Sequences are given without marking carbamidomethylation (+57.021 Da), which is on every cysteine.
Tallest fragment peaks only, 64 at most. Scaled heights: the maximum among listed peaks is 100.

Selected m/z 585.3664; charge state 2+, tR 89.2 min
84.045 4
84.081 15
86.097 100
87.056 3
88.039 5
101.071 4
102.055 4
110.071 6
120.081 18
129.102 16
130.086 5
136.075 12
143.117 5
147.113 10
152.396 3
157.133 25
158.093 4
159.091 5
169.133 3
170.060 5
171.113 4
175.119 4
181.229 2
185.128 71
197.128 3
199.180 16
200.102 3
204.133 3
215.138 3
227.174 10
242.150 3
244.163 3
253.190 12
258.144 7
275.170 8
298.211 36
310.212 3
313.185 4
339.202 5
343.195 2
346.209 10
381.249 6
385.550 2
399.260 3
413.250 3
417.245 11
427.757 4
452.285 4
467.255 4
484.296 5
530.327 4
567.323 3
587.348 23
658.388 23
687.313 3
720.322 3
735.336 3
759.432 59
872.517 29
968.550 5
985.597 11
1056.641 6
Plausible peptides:
#1 IALLTAGLAAQK [99%]
Matched intensity: 80% | Backbone bonds with an ion: 11 of 11 | From protein: FAD dependent acyl-CoA dehydrogenase (BATR1942_14330, A0ABN3ZFG1) | Location: 467-478
Labelled peaks: 86.097 imm. L/I | 185.128 b2 | 759.432 y8 | 298.211 b3 | 872.517 y9 | 157.133 a2 | 658.388 y7 | 587.348 y6 | 199.180 int LL-CO | 129.102 y1-H2O | 84.081 imm. K-NH3 | 985.597 y10 | 417.245 y4 | 147.113 y1 | 227.174 int LL | 346.209 y3 | 275.170 y2 | 258.144 y2-NH3 | 1056.641 y11 | 130.086 y1-NH3 | 143.117 int GL-CO | 484.296 y10-H2O 2+ | 313.185 int AGLA | 84.045 imm. Q-NH3 | 530.327 y5 | 101.071 imm. Q | 427.757 y9-H2O 2+ | 171.113 int GL | 215.138 int LT | 242.150 int AGL | 200.102 int AQ | 399.260 int ALLT | 197.128 int LT-H2O | 343.195 int LTAG

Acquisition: The sample analysed here came from Bacillus atrophaeus ATCC 9372. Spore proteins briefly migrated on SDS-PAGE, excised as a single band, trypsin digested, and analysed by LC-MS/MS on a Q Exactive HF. Digestion: trypsin. Instrument = Q Exactive HF.